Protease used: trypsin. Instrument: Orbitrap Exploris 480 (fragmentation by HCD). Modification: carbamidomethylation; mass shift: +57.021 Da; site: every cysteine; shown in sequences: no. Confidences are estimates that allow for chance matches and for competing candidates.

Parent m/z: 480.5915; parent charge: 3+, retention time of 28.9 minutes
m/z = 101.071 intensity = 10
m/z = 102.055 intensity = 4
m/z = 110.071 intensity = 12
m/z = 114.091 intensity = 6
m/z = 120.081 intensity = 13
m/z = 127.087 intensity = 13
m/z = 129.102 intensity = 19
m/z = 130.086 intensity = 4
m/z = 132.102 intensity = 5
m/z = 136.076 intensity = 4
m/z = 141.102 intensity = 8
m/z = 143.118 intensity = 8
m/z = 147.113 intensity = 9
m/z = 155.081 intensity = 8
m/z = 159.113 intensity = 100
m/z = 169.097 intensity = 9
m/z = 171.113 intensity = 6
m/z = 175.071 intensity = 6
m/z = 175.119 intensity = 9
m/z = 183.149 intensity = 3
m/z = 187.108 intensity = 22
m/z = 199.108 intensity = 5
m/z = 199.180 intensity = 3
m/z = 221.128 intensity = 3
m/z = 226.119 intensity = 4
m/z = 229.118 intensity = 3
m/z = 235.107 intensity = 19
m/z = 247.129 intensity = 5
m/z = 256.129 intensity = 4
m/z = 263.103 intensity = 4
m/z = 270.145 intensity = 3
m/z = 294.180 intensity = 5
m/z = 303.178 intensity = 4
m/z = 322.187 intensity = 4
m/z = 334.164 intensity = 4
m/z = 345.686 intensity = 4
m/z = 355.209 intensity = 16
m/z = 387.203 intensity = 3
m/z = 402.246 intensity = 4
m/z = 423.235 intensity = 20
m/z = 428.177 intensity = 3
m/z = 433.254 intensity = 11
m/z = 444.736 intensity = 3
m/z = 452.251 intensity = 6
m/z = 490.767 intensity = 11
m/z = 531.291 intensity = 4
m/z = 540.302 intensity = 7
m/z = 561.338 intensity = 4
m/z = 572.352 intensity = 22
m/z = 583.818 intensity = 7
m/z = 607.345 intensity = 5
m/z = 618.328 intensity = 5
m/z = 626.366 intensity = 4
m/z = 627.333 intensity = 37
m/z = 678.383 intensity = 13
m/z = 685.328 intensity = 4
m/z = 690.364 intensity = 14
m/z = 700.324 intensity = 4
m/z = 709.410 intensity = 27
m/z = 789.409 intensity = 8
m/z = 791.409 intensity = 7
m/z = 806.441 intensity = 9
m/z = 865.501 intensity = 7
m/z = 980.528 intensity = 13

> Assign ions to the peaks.
y1 +R at 175.119; y3 +GA at 303.178; y4 +V at 402.246; y6 +GL at 572.352; y7 +H at 709.410; y7++ at 355.209; y9 +GV at 865.501; y9++ at 433.254; y10 +D at 980.528; y10++ at 490.767; y11++ +V at 540.302; y12++ +S at 583.818; y13++ +S at 627.333; b2 +SV at 187.108; y11-H2O++ at 531.291; y13-H2O++ at 618.328; b2-H2O at 169.097; b3-H2O at 256.129; a2 at 159.113; int. GL-CO at 143.118; int. GL at 171.113; int. SS at 175.071; imm H at 110.071

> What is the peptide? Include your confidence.
SVSSVDGVHGLVGAR [0.99]

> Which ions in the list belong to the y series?
y1, y3, y4, y6, y7, y9, y10, y11, y12 and y13.